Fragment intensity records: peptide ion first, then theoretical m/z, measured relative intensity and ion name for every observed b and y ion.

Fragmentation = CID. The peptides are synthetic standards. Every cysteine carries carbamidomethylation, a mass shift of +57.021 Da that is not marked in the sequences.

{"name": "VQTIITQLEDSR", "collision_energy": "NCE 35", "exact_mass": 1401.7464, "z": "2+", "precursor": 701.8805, "ions": [[228.1343, 155, "b2"], [262.1510, 99, "y2"], [329.1819, 140, "b3"], [374.1852, 16, "y6(2+)"], [377.1779, 176, "y3"], [442.2660, 183, "b4"], [481.2511, 18, "y8(2+)"], [506.2205, 263, "y4"], [555.3501, 269, "b5"], [588.3170, 73, "y10(2+)"], [619.3046, 339, "y5"], [652.3463, 125, "y11(2+)"], [656.3978, 103, "b6"], [747.3632, 262, "y6"], [784.4564, 100, "b7"], [848.4108, 999, "y7"], [897.5404, 126, "b8"], [961.4949, 851, "y8"], [1026.5830, 132, "b9"], [1074.5790, 324, "y9"], [1141.6100, 102, "b10"], [1175.6266, 821, "y10"], [1228.6420, 23, "b11"]]}

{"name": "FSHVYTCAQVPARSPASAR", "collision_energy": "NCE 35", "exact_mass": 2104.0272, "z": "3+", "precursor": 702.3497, "ions": [[235.1077, 6, "b2"], [236.1212, 2, "b4(2+)"], [246.1561, 3, "y2"], [251.1426, 3, "y5(2+)"], [333.1881, 3, "y3"], [368.1767, 1, "b6(2+)"], [372.1666, 88, "b3"], [404.2252, 5, "y4"], [408.2278, 4, "y8(2+)"], [448.1920, 8, "b7(2+)"], [456.7541, 35, "y9(2+)"], [471.2350, 90, "b4"], [483.7105, 6, "b8(2+)"], [501.2780, 11, "y5"], [506.2883, 16, "y10(2+)"], [570.3176, 26, "y11(2+)"], [588.3100, 21, "y6"], [597.2740, 14, "b10(2+)"], [605.8362, 64, "y12(2+)"], [634.2984, 74, "b5"], [681.3190, 111, "b12(2+)"], [685.8515, 147, "y13(2+)"], [735.3461, 20, "b6"], [736.3754, 249, "y14(2+)"], [744.4111, 6, "y7"], [759.3695, 13, "b13(2+)"], [802.8856, 12, "b14(2+)"], [815.4482, 4, "y8"], [817.9070, 999, "y15(2+)"], [851.4119, 16, "b15(2+)"], [867.4412, 412, "y16(2+)"], [886.9305, 11, "b16(2+)"], [895.3767, 24, "b7"], [912.5010, 6, "y9"], [930.4465, 13, "b17(2+)"], [935.9707, 21, "y17(2+)"], [965.9651, 7, "b18(2+)"], [966.4138, 22, "b8"], [979.4867, 27, "y18(2+)"], [1011.5694, 3, "y10"], [1094.4724, 8, "b9"], [1193.5408, 12, "b10"], [1361.6307, 1, "b12"], [1471.7434, 1, "y14"]]}

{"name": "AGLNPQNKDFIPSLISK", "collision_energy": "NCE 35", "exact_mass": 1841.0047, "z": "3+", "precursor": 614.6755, "ions": [[234.1448, 11, "y2"], [242.1499, 14, "b3"], [274.1761, 2, "y5(2+)"], [322.7025, 170, "y6(2+)"], [347.2289, 6, "y3"], [356.1928, 58, "b4"], [379.2445, 24, "y7(2+)"], [412.2247, 7, "b8(2+)"], [453.2456, 14, "b5"], [460.3130, 35, "y4"], [469.7382, 57, "b9(2+)"], [510.2922, 8, "y9(2+)"], [543.2723, 226, "b10(2+)"], [547.3450, 82, "y5"], [574.3397, 24, "y10(2+)"], [581.3042, 32, "b6"], [599.8144, 716, "b11(2+)"], [631.3611, 15, "y11(2+)"], [644.3978, 999, "y6"], [648.3408, 21, "b12(2+)"], [691.8568, 18, "b13(2+)"], [695.3471, 37, "b7"], [695.3904, 37, "y12(2+)"], [743.9169, 117, "y13(2+)"], [748.3988, 75, "b14(2+)"], [757.4818, 84, "y7"], [800.9383, 104, "y14(2+)"], [804.9409, 42, "b15(2+)"], [848.4568, 20, "b16(2+)"], [857.4803, 15, "y15(2+)"], [885.9911, 9, "y16(2+)"], [904.5502, 23, "y8"], [938.4690, 19, "b9"], [1019.5771, 7, "y9"], [1085.5375, 91, "b10"], [1198.6215, 73, "b11"]]}

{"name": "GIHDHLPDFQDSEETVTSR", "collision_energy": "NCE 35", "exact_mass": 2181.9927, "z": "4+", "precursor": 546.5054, "ions": [[171.1128, 11, "b2"], [175.1190, 30, "y1"], [182.1030, 3, "y3(2+)"], [187.4240, 10, "b5(3+)"], [212.1030, 5, "b4(2+)"], [225.1187, 8, "b6(3+)"], [231.6372, 46, "y4(2+)"], [262.1510, 123, "y2"], [282.1610, 77, "y5(2+)"], [295.8120, 4, "b8(3+)"], [308.1717, 16, "b3"], [337.1745, 211, "b6(2+)"], [344.8348, 21, "b9(3+)"], [346.6823, 75, "y6(2+)"], [363.1987, 930, "y3"], [385.7008, 28, "b7(2+)"], [387.5210, 20, "b10(3+)"], [411.2036, 35, "y7(2+)"], [423.1987, 20, "b4"], [443.2143, 126, "b8(2+)"], [454.7196, 128, "y8(2+)"], [454.8740, 128, "b12(3+)"], [462.2671, 327, "y4"], [512.2331, 30, "y9(2+)"], [516.7485, 104, "b9(2+)"], [540.9023, 1, "b14(3+)"], [560.2576, 87, "b5"], [563.3148, 315, "y5"], [574.5849, 658, "b15(3+)"], [576.2624, 15, "y10(2+)"], [580.7778, 194, "b10(2+)"], [607.6077, 860, "b16(3+)"], [638.2913, 392, "b11(2+)"], [641.2903, 495, "b17(3+)"], [649.7966, 18, "y11(2+)"], [670.3010, 97, "b18(3+)"], [671.6364, 1, "y17(3+)"], [673.3416, 269, "b6"], [681.8073, 363, "b12(2+)"], [692.3574, 130, "y6"], [707.3101, 17, "y12(2+)"], [746.3286, 999, "b13(2+)"], [755.8364, 33, "y13(2+)"], [770.3944, 13, "b7"], [810.8499, 375, "b14(2+)"], [821.4000, 31, "y7"], [861.3737, 316, "b15(2+)"], [885.4213, 15, "b8"], [908.4319, 9, "y8"], [910.9080, 34, "b16(2+)"], [938.4214, 3, "y16(2+)"], [961.4318, 8, "b17(2+)"], [1032.4897, 9, "b9"], [1151.5175, 1, "y10"], [1160.5483, 3, "b10"]]}

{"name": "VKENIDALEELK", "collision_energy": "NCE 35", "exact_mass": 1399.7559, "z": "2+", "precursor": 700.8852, "ions": [[228.1707, 107, "b2"], [260.1969, 88, "y2"], [350.1872, 2, "b6(2+)"], [357.2133, 96, "b3"], [389.2395, 50, "y3"], [409.2187, 7, "y7(2+)"], [442.2478, 2, "b8(2+)"], [465.7608, 3, "y8(2+)"], [471.2562, 31, "b4"], [506.7691, 6, "b9(2+)"], [518.2820, 110, "y4"], [571.2904, 23, "b10(2+)"], [584.3402, 161, "b5"], [587.3035, 6, "y10(2+)"], [627.8325, 22, "b11(2+)"], [631.3661, 70, "y5"], [651.3510, 534, "y11(2+)"], [770.4043, 45, "b7"], [817.4302, 504, "y7"], [883.4883, 94, "b8"], [930.5142, 150, "y8"], [1012.5309, 95, "b9"], [1044.5571, 391, "y9"], [1141.5735, 232, "b10"], [1173.5997, 999, "y10"], [1254.6576, 141, "b11"], [1301.6947, 6, "y11"]]}

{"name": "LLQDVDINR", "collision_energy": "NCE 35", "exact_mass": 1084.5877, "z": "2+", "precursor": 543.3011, "ions": [[175.1190, 19, "y1"], [227.1754, 262, "b2"], [259.1401, 1, "y4(2+)"], [289.1619, 187, "y2"], [308.6743, 13, "y5(2+)"], [355.2340, 165, "b3"], [366.1878, 1, "y6(2+)"], [402.2459, 158, "y3"], [430.2170, 999, "y7(2+)"], [470.2609, 140, "b4"], [486.7591, 200, "y8(2+)"], [517.2729, 603, "y4"], [569.3293, 200, "b5"], [616.3413, 227, "y5"], [684.3563, 87, "b6"], [731.3682, 769, "y6"], [797.4404, 58, "b7"], [859.4268, 977, "y7"], [911.4833, 26, "b8"], [972.5109, 29, "y8"]]}

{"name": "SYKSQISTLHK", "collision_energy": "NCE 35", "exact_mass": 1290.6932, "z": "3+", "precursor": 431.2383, "ions": [[147.1128, 57, "y1"], [199.1315, 6, "y3(2+)"], [249.6554, 67, "y4(2+)"], [251.1026, 124, "b2"], [284.1717, 145, "y2"], [293.1714, 175, "y5(2+)"], [297.6477, 116, "b5(2+)"], [349.7134, 62, "y6(2+)"], [354.1898, 94, "b6(2+)"], [379.1976, 41, "b3"], [397.2558, 260, "y3"], [397.7058, 260, "b7(2+)"], [448.2296, 39, "b8(2+)"], [457.2587, 159, "y8(2+)"], [466.2296, 10, "b4"], [498.3035, 371, "y4"], [504.7717, 5, "b9(2+)"], [521.3062, 736, "y9(2+)"], [573.3011, 179, "b10(2+)"], [585.3355, 999, "y5"], [594.2882, 588, "b5"], [602.8379, 140, "y10(2+)"], [698.4196, 74, "y6"], [707.3723, 159, "b6"], [794.4043, 16, "b7"], [826.4781, 2, "y7"], [895.4520, 13, "b8"], [913.5101, 17, "y8"], [1008.5360, 8, "b9"]]}

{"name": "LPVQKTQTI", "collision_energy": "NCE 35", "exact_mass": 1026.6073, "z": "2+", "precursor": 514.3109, "ions": [[211.1441, 67, "b2"], [233.1496, 62, "y2"], [310.2125, 40, "b3"], [334.2105, 10, "b6(2+)"], [361.2082, 6, "y3"], [398.2398, 17, "b7(2+)"], [409.2425, 97, "y7(2+)"], [438.2711, 48, "b4"], [448.7636, 248, "b8(2+)"], [457.7689, 999, "y8(2+)"], [462.2558, 26, "y4"], [566.3661, 27, "b5"], [590.3508, 115, "y5"], [667.4138, 19, "b6"], [718.4094, 162, "y6"], [795.4723, 70, "b7"], [817.4778, 192, "y7"], [896.5200, 19, "b8"], [914.5306, 44, "y8"]]}

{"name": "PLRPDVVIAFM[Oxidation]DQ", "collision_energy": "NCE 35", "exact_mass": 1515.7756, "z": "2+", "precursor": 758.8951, "ions": [[262.1034, 19, "y2"], [367.2452, 130, "b3"], [389.2345, 3, "b7(2+)"], [409.1388, 121, "y3"], [445.7766, 22, "b8(2+)"], [464.2980, 7, "b4"], [481.2951, 138, "b9(2+)"], [554.8293, 113, "b10(2+)"], [556.2072, 205, "y4"], [579.3250, 110, "b5"], [627.2443, 252, "y5"], [628.3470, 237, "b11(2+)"], [678.3933, 177, "b6"], [685.8605, 563, "b12(2+)"], [710.3687, 22, "y12(2+)"], [740.3284, 316, "y6"], [777.4617, 422, "b7"], [839.3968, 81, "y7"], [890.5458, 999, "b8"], [938.4652, 31, "y8"], [961.5829, 559, "b9"], [1053.4921, 6, "y9"], [1108.6514, 338, "b10"], [1150.5449, 105, "y10"], [1255.6868, 80, "b11"], [1306.6460, 24, "y11"], [1370.7137, 51, "b12"], [1419.7301, 1, "y12"]]}

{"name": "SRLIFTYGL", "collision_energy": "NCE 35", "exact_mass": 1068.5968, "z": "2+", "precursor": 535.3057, "ions": [[189.1234, 298, "y2"], [235.6579, 1, "b4(2+)"], [244.1404, 30, "b2"], [309.1921, 1, "b5(2+)"], [352.1867, 403, "y3"], [357.2245, 33, "b3"], [441.2476, 104, "b7(2+)"], [453.2344, 391, "y4"], [469.7584, 468, "b8(2+)"], [470.3085, 999, "b4"], [491.7896, 3, "y8(2+)"], [600.3028, 699, "y5"], [617.3770, 468, "b5"], [713.3868, 36, "y6"], [718.4246, 538, "b6"], [826.4709, 61, "y7"], [881.4880, 841, "b7"], [938.5094, 345, "b8"]]}

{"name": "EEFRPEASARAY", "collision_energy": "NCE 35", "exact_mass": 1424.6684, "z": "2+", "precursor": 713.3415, "ions": [[253.1183, 8, "y2"], [259.0925, 10, "b2"], [319.6665, 1, "y6(2+)"], [384.1878, 2, "y7(2+)"], [406.1609, 2, "b3"], [409.2194, 8, "y3"], [430.2009, 1, "b7(2+)"], [432.7141, 33, "y8(2+)"], [473.7169, 3, "b8(2+)"], [480.2565, 20, "y4"], [509.2354, 5, "b9(2+)"], [510.7647, 16, "y9(2+)"], [562.2620, 93, "b4"], [567.2885, 48, "y5"], [584.2989, 999, "y10(2+)"], [587.2860, 195, "b10(2+)"], [622.8046, 67, "b11(2+)"], [638.3256, 173, "y6"], [648.8202, 185, "y11(2+)"], [659.3148, 11, "b5"], [767.3682, 14, "y7"], [788.3574, 90, "b6"], [859.3945, 16, "b7"], [864.4210, 415, "y8"], [946.4265, 16, "b8"], [1017.4636, 30, "b9"], [1020.5221, 1, "y9"], [1244.6018, 1, "b11"]]}

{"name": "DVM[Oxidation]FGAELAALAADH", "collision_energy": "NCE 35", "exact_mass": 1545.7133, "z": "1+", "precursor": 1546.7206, "ions": [[526.2620, 192, "y5"], [597.2991, 347, "y6"], [637.2650, 66, "b6"], [668.3362, 375, "y7"], [766.3076, 204, "b7"], [781.4203, 297, "y8"], [879.3917, 260, "b8"], [910.4629, 89, "y9"], [950.4288, 539, "b9"], [981.5000, 159, "y10"], [1021.4659, 999, "b10"], [1038.5215, 188, "y11"], [1134.5499, 777, "b11"], [1185.5898, 154, "y12"], [1205.5870, 624, "b12"], [1276.6241, 334, "b13"], [1332.6252, 149, "y13"], [1391.6511, 37, "b14"], [1431.6937, 403, "y14"]]}

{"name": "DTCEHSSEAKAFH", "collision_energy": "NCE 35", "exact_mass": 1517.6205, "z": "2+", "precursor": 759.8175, "ions": [[217.0819, 11, "b2"], [303.1452, 94, "y2"], [374.1823, 181, "y3"], [377.1125, 28, "b3"], [409.1427, 28, "b7(2+)"], [438.7141, 9, "y8(2+)"], [502.2773, 86, "y4"], [506.1552, 40, "b4"], [507.2436, 34, "y9(2+)"], [509.1826, 23, "b9(2+)"], [571.7649, 57, "y10(2+)"], [573.2300, 320, "b10(2+)"], [573.3143, 320, "y5"], [608.7486, 111, "b11(2+)"], [643.2141, 309, "b5"], [651.7802, 467, "y11(2+)"], [682.2828, 199, "b12(2+)"], [702.3041, 999, "y12(2+)"], [702.3569, 999, "y6"], [730.2461, 276, "b6"], [789.3890, 150, "y7"], [817.2781, 79, "b7"], [876.4210, 433, "y8"], [946.3207, 240, "b8"], [1013.4799, 292, "y9"], [1017.3578, 303, "b9"], [1142.5225, 83, "y10"], [1145.4528, 217, "b10"], [1216.4899, 159, "b11"], [1302.5531, 11, "y11"], [1363.5583, 697, "b12"], [1403.6008, 11, "y12"]]}

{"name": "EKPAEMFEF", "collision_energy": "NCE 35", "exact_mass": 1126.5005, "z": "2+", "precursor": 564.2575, "ions": [[166.0863, 114, "y1"], [258.1448, 26, "b2"], [278.1423, 34, "b5(2+)"], [295.1288, 124, "y2"], [343.6625, 2, "b6(2+)"], [355.1976, 1, "b3"], [417.1967, 12, "b7(2+)"], [426.2347, 54, "b4"], [442.1973, 211, "y3"], [481.7180, 198, "b8(2+)"], [499.7362, 7, "y8(2+)"], [555.2773, 119, "b5"], [573.2377, 288, "y4"], [686.3178, 121, "b6"], [702.2803, 76, "y5"], [773.3174, 7, "y6"], [833.3862, 168, "b7"], [870.3702, 999, "y7"], [962.4288, 462, "b8"], [998.4652, 3, "y8"]]}